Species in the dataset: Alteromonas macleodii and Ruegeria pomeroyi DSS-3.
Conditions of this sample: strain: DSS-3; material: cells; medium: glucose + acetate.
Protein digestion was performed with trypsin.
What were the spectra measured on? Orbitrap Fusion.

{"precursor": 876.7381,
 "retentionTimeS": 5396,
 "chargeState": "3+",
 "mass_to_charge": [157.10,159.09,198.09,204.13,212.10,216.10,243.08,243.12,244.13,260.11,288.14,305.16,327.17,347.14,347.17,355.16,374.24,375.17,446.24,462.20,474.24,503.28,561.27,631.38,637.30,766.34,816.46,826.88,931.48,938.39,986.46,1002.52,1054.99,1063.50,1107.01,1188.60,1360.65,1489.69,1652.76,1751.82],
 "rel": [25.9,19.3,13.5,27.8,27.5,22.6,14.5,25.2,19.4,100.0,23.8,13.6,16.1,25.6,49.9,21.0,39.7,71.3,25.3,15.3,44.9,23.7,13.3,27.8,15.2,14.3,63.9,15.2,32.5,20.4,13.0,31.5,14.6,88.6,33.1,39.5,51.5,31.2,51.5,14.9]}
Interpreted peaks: y2 at 204.13, y4 at 374.24, y5 at 503.28, y6 at 631.38, y8 at 816.46, y9 at 931.48, y10 at 1002.52, y11 at 1188.60, y13 at 1360.65, y14 at 1489.69, y15 at 1652.76, y15++ at 826.88, y16 at 1751.82, y18++ at 986.46, y20++ at 1063.50, y21++ at 1107.01, b2 at 157.10, b3 at 288.14, y20-NH3++ at 1054.99, internal-QS-H2O at 198.09, internal-PGG at 212.10, internal-QS at 216.10, internal-MQ at 260.11, internal-MQS at 347.14, internal-PGGY at 375.17, internal-PGGYV at 474.24, internal-PGGYVY at 637.30, W immonium at 159.09
Putative peptide: GVMQSPGGYVYEGDWADGQKEGLGK [almost certain, 99%]
Mods: none; Chemical formula: C115H170N30O39S; Share of listed intensity explained: 80%; Backbone bonds with an ion: 17 of 24; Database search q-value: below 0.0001; Species: Ruegeria pomeroyi; Measured neutral mass: 2627.192 Da; Order not fixed by the main ion series: G1-V2, P6-G7, G8-Y9, G13-D14, G18-Q19, G22-L23, G24-K25